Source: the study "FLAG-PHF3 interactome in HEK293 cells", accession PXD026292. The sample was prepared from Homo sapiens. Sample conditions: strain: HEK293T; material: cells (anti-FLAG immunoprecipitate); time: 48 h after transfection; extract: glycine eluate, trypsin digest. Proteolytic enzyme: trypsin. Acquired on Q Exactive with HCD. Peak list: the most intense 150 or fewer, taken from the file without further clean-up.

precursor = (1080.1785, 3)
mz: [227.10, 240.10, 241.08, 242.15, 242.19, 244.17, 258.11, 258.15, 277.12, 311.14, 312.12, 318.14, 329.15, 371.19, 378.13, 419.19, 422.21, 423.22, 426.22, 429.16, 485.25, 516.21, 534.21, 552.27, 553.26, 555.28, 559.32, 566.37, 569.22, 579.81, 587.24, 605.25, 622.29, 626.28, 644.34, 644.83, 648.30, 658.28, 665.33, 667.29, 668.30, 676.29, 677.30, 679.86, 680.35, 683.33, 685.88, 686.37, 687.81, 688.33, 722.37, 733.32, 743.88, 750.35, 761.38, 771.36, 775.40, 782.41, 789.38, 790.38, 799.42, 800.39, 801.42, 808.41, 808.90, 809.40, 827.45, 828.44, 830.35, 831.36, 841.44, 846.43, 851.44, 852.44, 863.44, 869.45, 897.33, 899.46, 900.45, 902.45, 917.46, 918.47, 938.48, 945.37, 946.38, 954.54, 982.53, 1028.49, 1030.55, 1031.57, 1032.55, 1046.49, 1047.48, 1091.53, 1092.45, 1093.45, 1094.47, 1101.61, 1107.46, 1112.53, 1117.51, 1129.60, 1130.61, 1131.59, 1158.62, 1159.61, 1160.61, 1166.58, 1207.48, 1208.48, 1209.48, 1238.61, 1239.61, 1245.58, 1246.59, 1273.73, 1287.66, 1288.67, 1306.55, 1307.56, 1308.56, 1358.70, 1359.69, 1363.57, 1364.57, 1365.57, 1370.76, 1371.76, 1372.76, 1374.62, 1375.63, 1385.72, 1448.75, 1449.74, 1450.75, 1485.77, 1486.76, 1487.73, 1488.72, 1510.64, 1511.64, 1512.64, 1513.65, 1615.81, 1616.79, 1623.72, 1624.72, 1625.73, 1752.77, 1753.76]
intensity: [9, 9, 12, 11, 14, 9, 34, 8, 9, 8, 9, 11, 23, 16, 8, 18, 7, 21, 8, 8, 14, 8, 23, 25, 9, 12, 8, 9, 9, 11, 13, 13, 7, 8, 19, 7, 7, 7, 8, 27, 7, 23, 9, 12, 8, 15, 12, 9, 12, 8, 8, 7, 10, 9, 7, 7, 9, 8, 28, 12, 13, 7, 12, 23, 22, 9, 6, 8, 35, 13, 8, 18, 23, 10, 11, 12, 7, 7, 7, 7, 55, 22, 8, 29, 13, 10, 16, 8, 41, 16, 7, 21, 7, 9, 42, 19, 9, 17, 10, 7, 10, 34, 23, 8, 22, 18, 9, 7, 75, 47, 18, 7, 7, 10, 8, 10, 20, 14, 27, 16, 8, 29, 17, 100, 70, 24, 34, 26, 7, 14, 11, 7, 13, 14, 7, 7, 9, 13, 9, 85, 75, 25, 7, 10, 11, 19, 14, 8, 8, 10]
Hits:
#1 KLPGYTDAALQEAQEIFGVDFDYDEFEK (confidence 99%)
Mass error: +3.3 ppm | Share of listed intensity explained: 59% | Bonds covered: 21 of 27 | Taxon: Homo sapiens | Observed mass: 3237.514 Da
What each peak is:
internal-QE-H2O: 240.10
internal-LQ: 242.15
b2: 242.19
internal-QE: 258.11
y2-H2O: 258.15
internal-EF: 277.12
internal-QEA-H2O: 311.14
internal-PGY: 318.14
internal-QEA: 329.15
internal-LQE: 371.19
internal-DFD: 378.13
internal-PGYT: 419.19
y3: 423.22
y4: 552.27
b5: 559.32
b11 2+: 579.81
internal-PGYTDA: 605.25
b12 2+: 644.34
y5: 667.29
b13 2+: 679.86
b14 2+: 743.88
b7: 775.40
b15 2+: 808.41
b15 2+ M+1: 808.90
b15 2+ M+2: 809.40
y6: 830.35
y6 M+1: 831.36
b8: 846.43
b9-H2O: 899.46
b9-NH3: 900.45
b9: 917.46
b9 M+1: 918.47
b17 2+: 938.48
y7: 945.37
y7 M+1: 946.38
b10: 1030.55
y8: 1092.45
y8 M+1: 1093.45
b11: 1158.62
y9: 1207.48
y9 M+1: 1208.48
y9 M+2: 1209.48
b12: 1287.66
y10: 1306.55
y10 M+1: 1307.56
y10 M+2: 1308.56
b13: 1358.70
b13 M+1: 1359.69
y11: 1363.57
y11 M+1: 1364.57
y11 M+2: 1365.57
b14: 1486.76
y12: 1510.64
y12 M+1: 1511.64
y12 M+2: 1512.64
y12 M+3: 1513.65
b15: 1615.81
y13: 1623.72
y13 M+1: 1624.72
y13 M+2: 1625.73
y14: 1752.77
y14 M+1: 1753.76